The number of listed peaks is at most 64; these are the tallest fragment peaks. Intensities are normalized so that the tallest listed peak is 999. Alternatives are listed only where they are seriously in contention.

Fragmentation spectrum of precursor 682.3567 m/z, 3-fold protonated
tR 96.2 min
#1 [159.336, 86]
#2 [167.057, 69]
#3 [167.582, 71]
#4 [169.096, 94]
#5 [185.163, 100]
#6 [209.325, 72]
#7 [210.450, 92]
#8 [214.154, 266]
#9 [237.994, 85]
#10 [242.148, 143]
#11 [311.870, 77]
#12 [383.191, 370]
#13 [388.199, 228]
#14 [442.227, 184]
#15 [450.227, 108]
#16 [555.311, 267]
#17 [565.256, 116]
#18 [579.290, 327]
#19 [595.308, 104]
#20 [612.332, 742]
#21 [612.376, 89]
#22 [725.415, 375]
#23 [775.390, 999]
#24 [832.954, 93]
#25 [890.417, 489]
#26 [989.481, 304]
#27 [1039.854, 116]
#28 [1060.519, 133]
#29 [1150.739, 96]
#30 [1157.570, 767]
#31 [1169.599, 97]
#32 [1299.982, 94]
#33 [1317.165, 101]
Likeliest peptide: [+57.0215]-AIAELGIYPAVDPLDSTSR 0.75 or another sequence or form 0.25
Identified fragments: 169.096 = PA internal; 214.154 = a2; 242.148 = b2; 383.191 = PAVD internal; 388.199 = y7^2; 442.227 = b4; 450.227 = y4; 555.311 = b5; 565.256 = y5; 579.290 = y11^2; 612.332 = b6; 725.415 = b7; 775.390 = y7; 890.417 = y8; 989.481 = y9; 1060.519 = y10; 1157.570 = y11

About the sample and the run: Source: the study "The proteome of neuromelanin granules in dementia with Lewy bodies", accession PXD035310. The sample was sourced from Homo sapiens. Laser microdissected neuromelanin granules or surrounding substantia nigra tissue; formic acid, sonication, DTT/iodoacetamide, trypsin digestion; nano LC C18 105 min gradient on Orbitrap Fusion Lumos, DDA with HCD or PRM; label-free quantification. The peptides result from digestion with trypsin. Instrument = Orbitrap Fusion Lumos; fragmentation = HCD.